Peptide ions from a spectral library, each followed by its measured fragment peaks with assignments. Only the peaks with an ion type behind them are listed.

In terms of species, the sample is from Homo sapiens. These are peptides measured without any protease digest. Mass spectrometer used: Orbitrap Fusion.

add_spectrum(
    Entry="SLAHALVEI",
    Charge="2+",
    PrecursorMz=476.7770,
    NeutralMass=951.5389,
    peaks=[(84.044, 7, "immonium E-H2O"), (86.096, 58, "immonium L/I"), (102.055, 9, "immonium E"), (110.071, 17, "immonium H"), (132.102, 43, "y1+"), (157.133, 7, "LA-CO internal"), (173.128, 7, "a2+"), (181.108, 4, "AH-CO internal"), (185.129, 5, "LA internal"), (201.123, 5, "b2+"), (209.103, 8, "AH internal"), (229.118, 2, "VE internal"), (243.134, 25, "y2-H2O+"), (261.144, 8, "y2+"), (280.140, 7, "AHA internal"), (322.187, 3, "LAH internal"), (360.213, 2, "y3+"), (381.225, 6, "a4+"), (393.225, 3, "LAHA internal"), (409.220, 11, "b4+"), (452.261, 7, "a5+"), (462.245, 3, "b5-H2O+"), (480.257, 28, "b5+"), (565.346, 6, "a6+"), (575.331, 2, "b6-H2O+"), (593.341, 34, "b6+"), (664.414, 4, "a7+"), (674.402, 2, "b7-H2O+"), (692.409, 50, "b7+"), (752.427, 4, "y7+"), (793.458, 7, "a8+"), (821.450, 100, "b8+"), (952.549, 38, "precursor+")]
)
Estimated confidence: secure, 99%

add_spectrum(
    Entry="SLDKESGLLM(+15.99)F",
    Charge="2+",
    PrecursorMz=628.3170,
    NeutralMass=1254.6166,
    peaks=[(120.080, 4, "immonium F"), (166.086, 2, "y1+"), (173.129, 7, "a2+"), (201.123, 4, "b2+"), (249.124, 6, "y2-CH4SO+"), (258.144, 1, "KE internal"), (261.127, 1, "LM(+15.99) internal"), (313.122, 10, "y2+"), (362.209, 1, "y3-CH4SO+"), (426.207, 4, "y3+"), (444.246, 1, "b4+"), (573.290, 2, "b5+"), (660.322, 3, "b6+"), (683.342, 1, "y6+"), (717.344, 3, "b7+"), (812.414, 2, "b8-H2O+"), (830.429, 13, "b8+"), (915.519, 1, "a9+"), (925.501, 1, "b9-H2O+"), (940.490, 2, "y8+"), (943.513, 18, "b9+"), (991.508, 1, "y9-CH4SO+"), (1055.511, 8, "y9+"), (1090.548, 19, "b10+"), (1255.629, 100, "precursor+")]
)
Estimated confidence: secure, 99%

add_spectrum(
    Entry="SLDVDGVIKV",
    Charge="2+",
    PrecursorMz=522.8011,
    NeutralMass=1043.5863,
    peaks=[(84.081, 18, "immonium K-NH3"), (86.096, 72, "immonium L/I"), (118.086, 19, "y1+"), (173.129, 84, "a2+"), (201.124, 30, "b2+"), (246.182, 18, "y2+"), (316.151, 14, "b3+"), (359.266, 13, "y3+"), (387.152, 8, "DVDG internal"), (464.261, 10, "b9++"), (630.382, 16, "y6+"), (729.452, 21, "y7+"), (799.419, 13, "b8+"), (844.478, 100, "y8+")]
)
Estimated confidence: secure, 99%

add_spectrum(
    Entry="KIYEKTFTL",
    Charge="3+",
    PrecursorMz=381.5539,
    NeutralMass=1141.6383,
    peaks=[(84.081, 83, "immonium K-NH3"), (86.096, 96, "immonium L/I"), (120.081, 45, "immonium F"), (132.102, 54, "y1+"), (136.076, 27, "immonium Y"), (214.192, 3, "a2+"), (221.129, 14, "TF-CO internal"), (224.176, 3, "b2-H2O+"), (225.160, 4, "b2-NH3+"), (233.150, 5, "y2+"), (242.186, 7, "b2+"), (249.124, 6, "TF internal"), (265.119, 6, "YE-CO internal"), (293.114, 5, "YE internal"), (377.255, 3, "a3+"), (387.240, 3, "b3-H2O+"), (405.250, 10, "b3+"), (478.266, 13, "KTFT internal"), (522.256, 3, "YEKT internal"), (534.293, 16, "b4+"), (662.387, 6, "b5+"), (745.422, 8, "b6-H2O+"), (763.434, 13, "b6+"), (882.508, 10, "a7+"), (883.456, 4, "y7-H2O+"), (892.493, 8, "b7-H2O+"), (910.501, 23, "b7+"), (983.556, 45, "a8+"), (993.540, 100, "b8-H2O+"), (1011.551, 62, "b8+")]
)
Estimated confidence: secure, 99%